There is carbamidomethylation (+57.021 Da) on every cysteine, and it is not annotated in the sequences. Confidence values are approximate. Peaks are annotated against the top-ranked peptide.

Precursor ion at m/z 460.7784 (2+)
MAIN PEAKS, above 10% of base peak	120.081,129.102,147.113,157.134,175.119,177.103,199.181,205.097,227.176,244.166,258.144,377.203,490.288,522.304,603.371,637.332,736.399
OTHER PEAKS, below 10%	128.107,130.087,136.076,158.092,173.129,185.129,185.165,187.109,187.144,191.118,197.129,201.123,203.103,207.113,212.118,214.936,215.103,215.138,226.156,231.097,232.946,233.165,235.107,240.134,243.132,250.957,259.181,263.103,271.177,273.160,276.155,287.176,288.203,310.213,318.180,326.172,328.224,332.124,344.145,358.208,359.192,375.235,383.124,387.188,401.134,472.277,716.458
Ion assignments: F immonium (120.081), y1-H2O (129.102), y1-NH3 (130.087), y1 (147.113), a2 (177.103), int. LT-CO (187.144), int. LT-H2O (197.129), int. LL-CO (199.181), int. TE-CO (203.103), b2 (205.097), int. LT (215.138), int. LL (227.176), int. TE (231.097), y2-H2O (258.144), y2 (276.155), int. LLT-H2O (310.213), b3 (318.180), int. LLT (328.224), y3-H2O (359.192), y3 (377.203), y4-H2O (472.277), y4 (490.288), y5 (603.371), y6 (716.458)
Sequence: GFLLLTEK
Est. probability: 99%
Alternative assignments: none close
Modified residues: none
Chemical formula: C44H73N9O12
Calculated mass: 919.5379 Da
Bonds covered: 6 of 7
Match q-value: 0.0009
Source protein: Small ribosomal subunit Rsm22 (TDE_0081, Q73RK7)
Protein's organism: Treponema denticola
Observed mass: 919.542 Da

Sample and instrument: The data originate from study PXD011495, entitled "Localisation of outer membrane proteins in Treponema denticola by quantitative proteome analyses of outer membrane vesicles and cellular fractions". Sample origin: Treponema denticola ATCC 35405. Recorded for this sample: strain: ATCC 35405. Digestion: trypsin. Setup: Q Exactive, HCD.